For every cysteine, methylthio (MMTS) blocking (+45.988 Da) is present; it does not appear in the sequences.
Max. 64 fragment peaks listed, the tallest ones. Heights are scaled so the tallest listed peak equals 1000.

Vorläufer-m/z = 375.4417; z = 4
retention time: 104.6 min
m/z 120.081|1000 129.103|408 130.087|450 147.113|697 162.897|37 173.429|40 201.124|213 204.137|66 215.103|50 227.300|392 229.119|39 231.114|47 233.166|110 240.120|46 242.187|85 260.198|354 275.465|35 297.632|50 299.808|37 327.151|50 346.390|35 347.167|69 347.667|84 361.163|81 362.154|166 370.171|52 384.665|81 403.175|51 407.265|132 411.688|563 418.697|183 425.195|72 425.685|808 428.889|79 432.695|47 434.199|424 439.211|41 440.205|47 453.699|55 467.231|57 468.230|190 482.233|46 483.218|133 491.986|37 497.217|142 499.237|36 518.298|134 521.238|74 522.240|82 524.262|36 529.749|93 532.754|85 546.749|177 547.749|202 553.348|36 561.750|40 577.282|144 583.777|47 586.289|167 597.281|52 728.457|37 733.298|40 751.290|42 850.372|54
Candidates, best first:
1) VDLLNQEIEFLK, carrying a calcium ion in place of two protons (+37.947 Da) at an undetermined site - fairly confident
Peak labels:
m/z 120.081|1000 [F immonium] 129.103|408 [y1-H2O] 130.087|450 [y1-NH3] 147.113|697 [y1] 162.897|37 [none] 173.429|40 [none] 201.124|213 [none] 204.137|66 [y3++] 215.103|50 [b2] 227.300|392 [none] 229.119|39 [none] 231.114|47 [none] 233.166|110 [none] 240.120|46 [none] 242.187|85 [y2-H2O] 260.198|354 [y2] 275.465|35 [none] 297.632|50 [none] 299.808|37 [none] 327.151|50 [none] 346.390|35 [none] 347.167|69 [none] 347.667|84 [none] 361.163|81 [none] 362.154|166 [none] 370.171|52 [none] 384.665|81 [none] 403.175|51 [none] 407.265|132 [y3] 411.688|563 [none] 418.697|183 [none] 425.195|72 [none] 425.685|808 [none] 428.889|79 [none] 432.695|47 [none] 434.199|424 [none] 439.211|41 [none] 440.205|47 [none] 453.699|55 [none] 467.231|57 [none] 468.230|190 [none] 482.233|46 [none] 483.218|133 [none] 491.986|37 [none] 497.217|142 [none] 499.237|36 [none] 518.298|134 [y4-H2O] 521.238|74 [y8-NH3++] 522.240|82 [none] 524.262|36 [none] 529.749|93 [y8++] 532.754|85 [none] 546.749|177 [none] 547.749|202 [none] 553.348|36 [none] 561.750|40 [none] 577.282|144 [y9-H2O++] 583.777|47 [none] 586.289|167 [y9++] 597.281|52 [none] 728.457|37 [none] 733.298|40 [none] 751.290|42 [none] 850.372|54 [b7]

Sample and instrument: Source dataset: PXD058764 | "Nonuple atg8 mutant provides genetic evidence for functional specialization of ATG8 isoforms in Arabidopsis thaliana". The sample comes from Arabidopsis thaliana. Seedlings in ½ MS or nitrogen-free ½ MS overnight, 50 µM biotin 1 h; streptavidin pull-down, on-bead trypsin digestion; nanoLC C18 120 min gradient, Orbitrap Exploris 480 DDA with FAIMS (CV −45/−60/−75 V). Sample details: strain: Col-0; material: seedlings, 7-day-old; extract: streptavidin pull-down of biotinylated proteins, on-bead trypsin digest. Proteolysis: trypsin. Measured on Orbitrap Exploris 480 (HCD).